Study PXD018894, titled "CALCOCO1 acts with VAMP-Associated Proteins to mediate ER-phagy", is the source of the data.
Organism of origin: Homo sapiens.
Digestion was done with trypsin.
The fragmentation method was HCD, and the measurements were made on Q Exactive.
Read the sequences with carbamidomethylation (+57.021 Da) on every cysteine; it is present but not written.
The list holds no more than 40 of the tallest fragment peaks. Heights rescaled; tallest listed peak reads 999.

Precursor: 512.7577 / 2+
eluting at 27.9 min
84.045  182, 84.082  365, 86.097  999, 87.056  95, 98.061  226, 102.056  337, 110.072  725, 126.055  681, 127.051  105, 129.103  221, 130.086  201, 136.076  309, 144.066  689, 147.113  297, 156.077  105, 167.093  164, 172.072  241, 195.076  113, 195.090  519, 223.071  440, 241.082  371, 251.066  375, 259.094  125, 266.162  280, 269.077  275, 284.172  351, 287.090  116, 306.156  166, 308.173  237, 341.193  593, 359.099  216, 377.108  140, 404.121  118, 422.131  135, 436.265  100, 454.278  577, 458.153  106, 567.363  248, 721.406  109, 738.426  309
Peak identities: 84.045 (Imm-E-H2O), 84.082 (Imm-K-NH3), 86.097 (Imm-L/I), 87.056 (Imm-N), 102.056 (Imm-E), 110.072 (Imm-H), 129.103 (y1-H2O), 130.086 (y1-NH3), 144.066 (a1), 147.113 (y1), 167.093 (int GH-CO), 172.072 (int GN), 195.090 (int GH), 259.094 (a2), 266.162 (y2-H2O), 269.077 (b2-H2O), 284.172 (y2), 287.090 (b2), 308.173 (int LGH), 341.193 (y3), 436.265 (y4-H2O), 454.278 (y4), 458.153 (b4), 567.363 (y5), 721.406 (y7-NH3), 738.426 (y7)
Shortlist: {"(ac)-EDGNILGHK": "85%"}
Formula: C43H69N13O16
Error: +2.3 ppm
Share of listed intensity explained: 71%
Cleavages seen: 6 of 8
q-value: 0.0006
Order not shown by the fragments: E1-D2, G3-N4